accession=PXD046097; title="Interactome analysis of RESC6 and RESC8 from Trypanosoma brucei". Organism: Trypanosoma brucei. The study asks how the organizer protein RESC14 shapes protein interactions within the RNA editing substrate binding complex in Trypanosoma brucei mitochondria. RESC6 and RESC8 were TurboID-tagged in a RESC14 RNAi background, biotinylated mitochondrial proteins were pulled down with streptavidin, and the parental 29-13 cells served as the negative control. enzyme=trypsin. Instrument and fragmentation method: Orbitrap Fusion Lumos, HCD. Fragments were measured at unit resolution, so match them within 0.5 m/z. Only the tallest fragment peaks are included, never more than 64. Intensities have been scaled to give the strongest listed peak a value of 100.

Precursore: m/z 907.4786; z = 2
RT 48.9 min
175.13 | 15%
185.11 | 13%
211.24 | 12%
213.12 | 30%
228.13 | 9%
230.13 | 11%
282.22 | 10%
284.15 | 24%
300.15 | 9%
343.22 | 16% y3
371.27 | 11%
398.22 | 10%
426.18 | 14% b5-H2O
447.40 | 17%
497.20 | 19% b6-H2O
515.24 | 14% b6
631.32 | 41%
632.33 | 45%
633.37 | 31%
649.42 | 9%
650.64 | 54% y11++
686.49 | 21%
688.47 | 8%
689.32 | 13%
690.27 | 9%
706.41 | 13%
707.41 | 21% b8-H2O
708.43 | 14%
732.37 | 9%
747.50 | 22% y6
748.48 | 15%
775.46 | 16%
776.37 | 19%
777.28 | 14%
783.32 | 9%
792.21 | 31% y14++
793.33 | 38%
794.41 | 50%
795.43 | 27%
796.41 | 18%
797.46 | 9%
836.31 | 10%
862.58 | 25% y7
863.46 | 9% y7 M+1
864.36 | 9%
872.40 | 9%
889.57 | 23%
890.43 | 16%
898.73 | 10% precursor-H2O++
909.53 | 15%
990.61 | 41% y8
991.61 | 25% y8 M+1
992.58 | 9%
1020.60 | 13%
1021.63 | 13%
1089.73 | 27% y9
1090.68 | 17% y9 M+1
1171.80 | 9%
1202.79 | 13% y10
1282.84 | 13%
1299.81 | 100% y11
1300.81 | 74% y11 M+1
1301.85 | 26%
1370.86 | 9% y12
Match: SGSPDAPLVQDFTRPVK (firm, 99%)
Modifications: none | Bond coverage: 9 of 16 | Taxon: Trypanosoma brucei